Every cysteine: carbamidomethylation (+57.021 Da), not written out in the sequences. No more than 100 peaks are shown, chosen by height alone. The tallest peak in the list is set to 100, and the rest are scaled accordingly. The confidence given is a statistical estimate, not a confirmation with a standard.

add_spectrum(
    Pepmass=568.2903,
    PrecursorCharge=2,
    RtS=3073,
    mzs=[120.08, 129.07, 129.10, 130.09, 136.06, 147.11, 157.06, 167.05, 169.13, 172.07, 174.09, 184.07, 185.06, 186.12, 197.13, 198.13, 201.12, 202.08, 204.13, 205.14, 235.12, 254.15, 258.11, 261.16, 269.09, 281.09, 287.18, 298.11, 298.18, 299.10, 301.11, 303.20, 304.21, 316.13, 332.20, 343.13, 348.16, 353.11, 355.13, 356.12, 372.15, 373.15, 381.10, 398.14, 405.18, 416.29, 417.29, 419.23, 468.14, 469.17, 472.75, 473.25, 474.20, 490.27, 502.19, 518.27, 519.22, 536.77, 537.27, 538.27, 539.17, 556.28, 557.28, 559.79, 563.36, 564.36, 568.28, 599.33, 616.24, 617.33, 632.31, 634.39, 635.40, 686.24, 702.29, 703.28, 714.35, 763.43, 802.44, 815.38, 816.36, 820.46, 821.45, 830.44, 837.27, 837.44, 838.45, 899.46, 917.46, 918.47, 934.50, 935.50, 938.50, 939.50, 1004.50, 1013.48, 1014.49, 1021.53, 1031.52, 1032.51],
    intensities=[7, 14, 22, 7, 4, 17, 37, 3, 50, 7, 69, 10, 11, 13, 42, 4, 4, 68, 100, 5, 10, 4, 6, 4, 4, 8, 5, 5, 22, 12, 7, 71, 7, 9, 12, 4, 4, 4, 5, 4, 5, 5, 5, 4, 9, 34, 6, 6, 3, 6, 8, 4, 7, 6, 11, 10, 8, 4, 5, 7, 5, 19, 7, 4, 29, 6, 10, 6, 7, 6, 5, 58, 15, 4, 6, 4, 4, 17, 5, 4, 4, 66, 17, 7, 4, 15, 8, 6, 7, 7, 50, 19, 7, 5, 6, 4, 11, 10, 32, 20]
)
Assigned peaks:
  147.11 y1 +K
  204.13 y2 +G
  303.20 y3 +V
  416.29 y4 +I
  563.36 y5 +F
  634.39 y6 +A
  763.43 y7 +E
  820.46 y8 +G
  934.50 y9 +N
  1021.53 y10 +S
  202.08 b2 +NS
  316.13 b3 +N
  373.15 b4 +G
  502.19 b5 +E
  129.10 y1-H2O
  130.09 y1-NH3
  186.12 y2-H2O
  802.44 y8-H2O
  1004.50 y10-NH3
  184.07 b2-H2O
  185.06 b2-NH3
  298.11 b3-H2O
  299.10 b3-NH3
  356.12 b4-NH3
  816.36 b8-NH3
  174.09 a2
  474.20 a5
  172.07 internal-NG
  258.11 internal-GEA
  261.16 internal-FI
  301.11 internal-NGE
  332.20 internal-AFI
  348.16 internal-EAF
  372.15 internal-NGEA
  405.18 internal-GEAF
  120.08 imm. F
  205.14 y2 iso1
  304.21 y3 iso1
  417.29 y4 iso1
  564.36 y5 iso1
  635.40 y6 iso1
  821.45 y8 iso1
  935.50 y9 iso1
Proposed peptide: NSNGEAFIVGK
Conf.: 99%
Error: -0.8 ppm
Cleavages seen: 10 of 10
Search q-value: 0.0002
From protein: glutathione transferase (RvY_10056-1, A0A1D1VJA0)
Organism: Ramazzottius varieornatus
Measured neutral mass: 1134.566 Da
Residues the ladder does not order: none

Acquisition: Organisms in this study: Ramazzottius varieornatus and Hypsibius exemplaris. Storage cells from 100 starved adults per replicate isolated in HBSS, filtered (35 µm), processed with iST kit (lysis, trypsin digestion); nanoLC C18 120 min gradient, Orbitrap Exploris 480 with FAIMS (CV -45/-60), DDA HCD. The sample: material: storage cells; treatment: starved 48 h. Digestion was done with trypsin. How were the spectra acquired? On Orbitrap Exploris 480, using HCD.